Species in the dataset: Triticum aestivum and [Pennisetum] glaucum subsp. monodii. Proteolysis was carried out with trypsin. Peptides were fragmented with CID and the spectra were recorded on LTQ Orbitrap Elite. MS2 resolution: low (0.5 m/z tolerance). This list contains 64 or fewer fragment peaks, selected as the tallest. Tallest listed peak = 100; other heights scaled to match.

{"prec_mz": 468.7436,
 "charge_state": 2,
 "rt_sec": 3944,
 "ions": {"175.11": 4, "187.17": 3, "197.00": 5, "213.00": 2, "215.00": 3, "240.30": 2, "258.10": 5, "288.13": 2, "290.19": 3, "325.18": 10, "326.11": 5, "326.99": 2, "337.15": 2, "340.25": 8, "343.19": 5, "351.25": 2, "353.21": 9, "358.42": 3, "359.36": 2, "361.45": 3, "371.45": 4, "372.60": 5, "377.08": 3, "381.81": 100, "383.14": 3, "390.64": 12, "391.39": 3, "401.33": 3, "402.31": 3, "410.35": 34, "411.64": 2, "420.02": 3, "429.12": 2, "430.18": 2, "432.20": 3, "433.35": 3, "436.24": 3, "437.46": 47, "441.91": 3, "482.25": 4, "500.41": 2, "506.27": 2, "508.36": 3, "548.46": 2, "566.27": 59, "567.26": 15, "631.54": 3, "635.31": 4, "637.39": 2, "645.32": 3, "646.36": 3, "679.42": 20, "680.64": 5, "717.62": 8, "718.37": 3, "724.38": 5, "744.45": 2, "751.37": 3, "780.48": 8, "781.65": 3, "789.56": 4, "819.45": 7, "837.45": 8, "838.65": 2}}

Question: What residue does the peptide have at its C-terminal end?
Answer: Arginine, symbol R.

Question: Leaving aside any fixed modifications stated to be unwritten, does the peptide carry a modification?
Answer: Nope.

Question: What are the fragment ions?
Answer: 175.11 [y1]; 290.19 [y2]; 437.46 [y3]; 566.27 [y4]; 679.42 [y5]; 340.25 [y5(2+)]; 780.48 [y6]; 390.64 [y6(2+)]; 837.45 [y7]; 500.41 [b5]; 381.81 [y6-18(2+)]; 819.45 [y7-18]; 410.35 [y7-18(2+)]; 353.21 [b4-18]; 482.25 [b5-18]; 744.45 [b7-18]; 567.26 [y4 isotope]; 781.65 [y6 isotope]; 838.65 [y7 isotope]

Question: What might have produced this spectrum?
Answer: VGTLEFDR (0.99)

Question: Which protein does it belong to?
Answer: P-type Ca(2+) transporter (CFC21_051829, A0A9R1G8H3, Triticum aestivum), residues 510 to 517; the same sequence is also encoded elsewhere (other genes: 3).

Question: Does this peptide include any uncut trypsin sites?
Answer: Zero.